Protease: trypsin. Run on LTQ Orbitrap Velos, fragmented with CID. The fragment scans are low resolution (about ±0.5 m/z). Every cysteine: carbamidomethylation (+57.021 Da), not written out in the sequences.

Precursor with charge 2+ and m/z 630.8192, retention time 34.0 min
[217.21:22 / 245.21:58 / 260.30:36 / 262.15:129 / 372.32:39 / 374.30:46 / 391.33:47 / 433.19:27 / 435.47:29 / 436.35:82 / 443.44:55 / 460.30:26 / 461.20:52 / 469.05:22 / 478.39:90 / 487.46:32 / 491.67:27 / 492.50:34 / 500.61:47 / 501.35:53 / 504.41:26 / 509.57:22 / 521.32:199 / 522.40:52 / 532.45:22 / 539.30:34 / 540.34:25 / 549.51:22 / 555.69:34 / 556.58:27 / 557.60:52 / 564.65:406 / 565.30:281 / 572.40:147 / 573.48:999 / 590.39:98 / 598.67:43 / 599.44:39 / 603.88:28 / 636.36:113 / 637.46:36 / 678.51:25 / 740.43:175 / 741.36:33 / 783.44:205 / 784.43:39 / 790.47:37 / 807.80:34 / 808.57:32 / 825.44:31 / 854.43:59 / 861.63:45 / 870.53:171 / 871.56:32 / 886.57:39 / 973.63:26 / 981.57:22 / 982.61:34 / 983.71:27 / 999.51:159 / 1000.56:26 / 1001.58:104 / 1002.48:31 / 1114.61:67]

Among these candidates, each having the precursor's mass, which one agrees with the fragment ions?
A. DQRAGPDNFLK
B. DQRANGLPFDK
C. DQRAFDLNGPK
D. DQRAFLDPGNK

DQRAGPDNFLK, option A. Matches (b and y ions) = 13 for A, 9 for B, 6 for C and 8 for D.

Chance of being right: 0.99
Annotated peaks:
260.30  y2
372.32  a3
504.41  y4-NH3
521.32  y4
522.40  y4 iso1
564.65  y10-H2O++
573.48  y10++
636.36  y5
637.46  y5 iso1
740.43  b7
741.36  b7 iso1
790.47  y7
854.43  b8
861.63  y8
999.51  y9-H2O
1001.58  b9
1002.48  b9 iso1
1114.61  b10